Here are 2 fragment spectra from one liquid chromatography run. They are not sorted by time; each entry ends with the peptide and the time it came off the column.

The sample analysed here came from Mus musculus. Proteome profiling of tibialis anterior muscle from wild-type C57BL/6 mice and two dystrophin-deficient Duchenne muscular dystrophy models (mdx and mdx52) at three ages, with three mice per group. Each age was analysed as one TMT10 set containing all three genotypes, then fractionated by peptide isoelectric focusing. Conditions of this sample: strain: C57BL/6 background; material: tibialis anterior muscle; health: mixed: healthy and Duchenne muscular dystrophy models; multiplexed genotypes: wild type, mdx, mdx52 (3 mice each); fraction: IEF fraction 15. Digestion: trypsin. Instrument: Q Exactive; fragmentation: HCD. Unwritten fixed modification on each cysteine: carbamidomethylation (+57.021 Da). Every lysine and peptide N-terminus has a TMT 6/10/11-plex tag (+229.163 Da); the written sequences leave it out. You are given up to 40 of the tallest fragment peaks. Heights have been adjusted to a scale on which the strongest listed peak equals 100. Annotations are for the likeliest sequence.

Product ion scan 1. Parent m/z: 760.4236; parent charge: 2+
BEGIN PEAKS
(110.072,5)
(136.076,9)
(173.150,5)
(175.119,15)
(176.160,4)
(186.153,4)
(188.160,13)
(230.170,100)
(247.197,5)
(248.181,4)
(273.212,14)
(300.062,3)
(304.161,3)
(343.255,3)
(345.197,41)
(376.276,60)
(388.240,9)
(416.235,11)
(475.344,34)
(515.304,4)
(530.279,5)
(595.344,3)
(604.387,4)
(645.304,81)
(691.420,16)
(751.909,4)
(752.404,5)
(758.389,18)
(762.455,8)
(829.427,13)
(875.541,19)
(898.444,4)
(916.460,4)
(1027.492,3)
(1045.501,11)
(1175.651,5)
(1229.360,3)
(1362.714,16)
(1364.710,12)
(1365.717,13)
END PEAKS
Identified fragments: y1 376.276, y2 475.344, y3 604.387, y4 691.420, y5 762.455, y6 875.541, y9 1175.651, b1 345.197, b2 416.235, b3 530.279, b4 645.304, b5 758.389, b6 829.427, b7 916.460, b8 1045.501, b7-H2O 898.444, b8-H2O 1027.492, a2 388.240, parent-NH3(2+) 751.909, intact tag 230.170, parent-NH3(2+) iso1 752.404
Peptide: DANN[Deamidated]LASEVK
Confidence: very high, 99%
Eluted at 38.7 min

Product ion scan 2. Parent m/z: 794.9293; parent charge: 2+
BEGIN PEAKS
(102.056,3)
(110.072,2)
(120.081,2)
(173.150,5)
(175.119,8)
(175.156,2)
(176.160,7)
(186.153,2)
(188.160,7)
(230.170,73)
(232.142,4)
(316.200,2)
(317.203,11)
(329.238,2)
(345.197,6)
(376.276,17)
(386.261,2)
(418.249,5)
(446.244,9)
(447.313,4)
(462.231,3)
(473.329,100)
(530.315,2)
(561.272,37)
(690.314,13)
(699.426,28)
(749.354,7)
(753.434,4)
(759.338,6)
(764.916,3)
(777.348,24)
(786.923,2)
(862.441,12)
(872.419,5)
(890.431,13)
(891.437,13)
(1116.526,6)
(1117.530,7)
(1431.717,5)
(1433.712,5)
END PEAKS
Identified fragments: y1 376.276, y2 473.329, y4 699.426, b1 317.203, b2 446.244, b3 561.272, b4 690.314, b5 777.348, b6 890.431, b8 1116.526, b5-H2O 759.338, b6-H2O 872.419, a2 418.249, a5 749.354, a6 862.441, immonium E 102.056, intact tag 230.170, b6 iso1 891.437, b8 iso1 1117.530
Peptide: SEN[Deamidated]ESLPEPK
Confidence: very high, 99%
Eluted at 33.8 min